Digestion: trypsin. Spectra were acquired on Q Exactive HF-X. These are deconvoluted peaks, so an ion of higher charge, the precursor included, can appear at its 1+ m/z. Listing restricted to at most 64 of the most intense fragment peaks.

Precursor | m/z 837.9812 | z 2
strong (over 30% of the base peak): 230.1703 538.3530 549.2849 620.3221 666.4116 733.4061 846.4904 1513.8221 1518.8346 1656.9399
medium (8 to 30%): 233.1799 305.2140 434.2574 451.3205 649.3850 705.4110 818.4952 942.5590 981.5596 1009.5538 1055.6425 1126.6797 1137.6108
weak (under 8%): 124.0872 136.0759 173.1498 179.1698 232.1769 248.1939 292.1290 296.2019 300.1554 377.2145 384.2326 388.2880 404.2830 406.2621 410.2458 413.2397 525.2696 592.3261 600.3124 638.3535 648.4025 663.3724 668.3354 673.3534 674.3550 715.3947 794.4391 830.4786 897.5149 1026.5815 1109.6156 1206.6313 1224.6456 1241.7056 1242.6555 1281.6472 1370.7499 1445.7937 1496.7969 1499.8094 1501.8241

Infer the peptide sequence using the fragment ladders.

Taking the precursor at m/z 837.9812 with its charge of 2+, we get a neutral mass of 1673.948 Da.

y ladder, starting at 19.018 for water plus a proton, read from the C-terminus:
y1 451.3205: +432.3027 = K(+304.21)
y2 538.3530: +87.0325 = S
y3 666.4116: +128.0586 = Q
y5 942.5590: +276.1474 = a gap that fits L/I + Y (order open)
y6 1055.6425: +113.0835 = L/I
y7 1126.6797: +71.0372 = A
y8 1241.7056: +115.0259 = D
Taking the last y ion from MH+ leaves 433.25 = E with the terminal +304.21

b series, N-terminal residue first, counted from a proton (1.007):
b1 434.2574: +433.2501 = E with the terminal +304.21
b2 549.2849: +115.0275 = D
b3 620.3221: +71.0372 = A
b4 733.4061: +113.0840 = L/I
b5 846.4904: +113.0843 = L/I
b6 1009.5538: +163.0634 = Y
b7 1137.6108: +128.0570 = Q
b8 1224.6456: +87.0348 = S
Going from the last b ion to the whole peptide (MH+ minus water): 432.30 = K(+304.21)

The matched peptide is (+304.21)-EDALLYQSK(+304.21), calculated mass 1673.949 Da. Note that the steps do not separate L from I.

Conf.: 99%
Annotation:
451.3205	y1
538.3530	y2
666.4116	y3
942.5590	y5
1055.6425	y6
1126.6797	y7
1241.7056	y8
434.2574	b1
549.2849	b2
620.3221	b3
733.4061	b4
846.4904	b5
1009.5538	b6
1137.6108	b7
1224.6456	b8
648.4025	y3-H2O
649.3850	y3-NH3
715.3947	b4-H2O
1206.6313	b8-H2O
406.2621	a1
592.3261	a3
705.4110	a4
818.4952	a5
981.5596	a6
1109.6156	a7
292.1290	internal YQ
300.1554	internal DAL
413.2397	internal DALL
136.0759	Y immonium
305.2140	cleaved tag